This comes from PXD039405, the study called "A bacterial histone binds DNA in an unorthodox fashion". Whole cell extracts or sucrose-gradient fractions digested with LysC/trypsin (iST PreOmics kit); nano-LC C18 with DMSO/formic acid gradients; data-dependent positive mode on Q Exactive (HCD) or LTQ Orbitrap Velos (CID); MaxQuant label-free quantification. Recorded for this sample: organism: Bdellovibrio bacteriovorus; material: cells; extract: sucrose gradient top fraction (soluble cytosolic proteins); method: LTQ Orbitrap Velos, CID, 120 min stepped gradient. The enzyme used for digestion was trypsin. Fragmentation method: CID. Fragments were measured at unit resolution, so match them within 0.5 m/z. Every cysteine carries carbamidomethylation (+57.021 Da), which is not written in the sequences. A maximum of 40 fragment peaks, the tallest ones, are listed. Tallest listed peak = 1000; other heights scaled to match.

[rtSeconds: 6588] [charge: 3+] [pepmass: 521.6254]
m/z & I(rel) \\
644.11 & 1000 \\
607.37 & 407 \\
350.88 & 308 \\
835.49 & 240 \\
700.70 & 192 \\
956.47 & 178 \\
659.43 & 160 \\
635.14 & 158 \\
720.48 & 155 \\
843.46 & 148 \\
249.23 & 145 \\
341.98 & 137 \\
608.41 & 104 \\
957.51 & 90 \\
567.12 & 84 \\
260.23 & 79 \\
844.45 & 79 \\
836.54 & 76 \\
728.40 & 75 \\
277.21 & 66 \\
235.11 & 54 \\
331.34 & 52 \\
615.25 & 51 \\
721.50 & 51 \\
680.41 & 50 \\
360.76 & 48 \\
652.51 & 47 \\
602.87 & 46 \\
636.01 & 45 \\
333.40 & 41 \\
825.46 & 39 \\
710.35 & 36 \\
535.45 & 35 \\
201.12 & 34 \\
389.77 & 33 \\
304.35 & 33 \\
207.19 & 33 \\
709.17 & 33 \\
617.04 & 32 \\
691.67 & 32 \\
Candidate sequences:
1. YINHSIDLIYAIK	very high
Mods: none | Molecular formula: C74H115N17O20 | Bond coverage: 9 of 12 | Measured neutral mass: 1561.854 Da | Residues whose order the peaks leave open: N3-S5, I12-K13
Peak assignments: 644.11 [y11 2+], 607.37 [y5], 835.49 [y7], 700.70 [y12 2+], 956.47 [b8], 635.14 [y11-H2O 2+], 720.48 [y6], 843.46 [b7], 249.23 [a2], 608.41 [y5 isotope], 957.51 [b8 isotope], 260.23 [y2], 844.45 [b7 isotope], 836.54 [y7 isotope], 728.40 [b6], 277.21 [b2], 331.34 [y3], 615.25 [b5], 721.50 [y6 isotope], 360.76 [y6 2+], 652.51 [b11 2+], 825.46 [b7-H2O], 710.35 [b6-H2O], 535.45 [b9 2+], 304.35 [y5 2+], 617.04 [b10 2+]